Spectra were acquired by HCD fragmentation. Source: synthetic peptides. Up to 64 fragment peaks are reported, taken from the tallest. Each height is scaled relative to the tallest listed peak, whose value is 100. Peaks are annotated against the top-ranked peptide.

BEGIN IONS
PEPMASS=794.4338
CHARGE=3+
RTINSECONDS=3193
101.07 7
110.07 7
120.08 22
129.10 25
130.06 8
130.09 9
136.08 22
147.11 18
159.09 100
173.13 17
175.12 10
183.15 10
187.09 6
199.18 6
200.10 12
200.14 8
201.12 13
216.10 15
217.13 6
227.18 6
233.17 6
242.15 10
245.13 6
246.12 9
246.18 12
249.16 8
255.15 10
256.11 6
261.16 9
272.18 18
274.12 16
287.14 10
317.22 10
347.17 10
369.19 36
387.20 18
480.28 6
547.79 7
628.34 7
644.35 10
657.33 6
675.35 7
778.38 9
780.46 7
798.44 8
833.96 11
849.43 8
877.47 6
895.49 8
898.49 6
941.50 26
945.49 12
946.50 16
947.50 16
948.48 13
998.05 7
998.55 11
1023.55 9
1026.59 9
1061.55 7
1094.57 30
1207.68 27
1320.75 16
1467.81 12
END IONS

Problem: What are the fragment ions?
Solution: 147.11 [y1], 246.18 [y2], 317.22 [y3], 480.28 [y4], 780.46 [y7], 895.49 [y8], 1023.55 [y9], 1094.57 [y10], 547.79 [y10(2+)], 1207.68 [y11], 1320.75 [y12], 1467.81 [y13], 798.44 [y14(2+)], 833.96 [y15(2+)], 941.50 [y17(2+)], 998.05 [y18(2+)], 201.12 [b2], 387.20 [b3], 1061.55 [b9], 129.10 [y1-18], 130.09 [y1-17], 877.47 [y8-18], 369.19 [b3-18], 173.13 [a2], 199.18 [internal LL-28], 200.10 [internal QA], 216.10 [internal SQ], 227.18 [internal LL], 233.17 [internal FL-28], 246.12 [internal SW-28], 256.11 [internal SW-18], 261.16 [internal FL], 274.12 [internal SW], 287.14 [internal SQA], 347.17 [internal AQF], 101.07 [immonium Q], 120.08 [immonium F], 136.08 [immonium Y], 159.09 [immonium W], 998.55 [y18(2+) 13C]

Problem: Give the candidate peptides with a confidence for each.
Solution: {"LSWLSQAQFLLAQDKTAYAVK": "high, 99%"}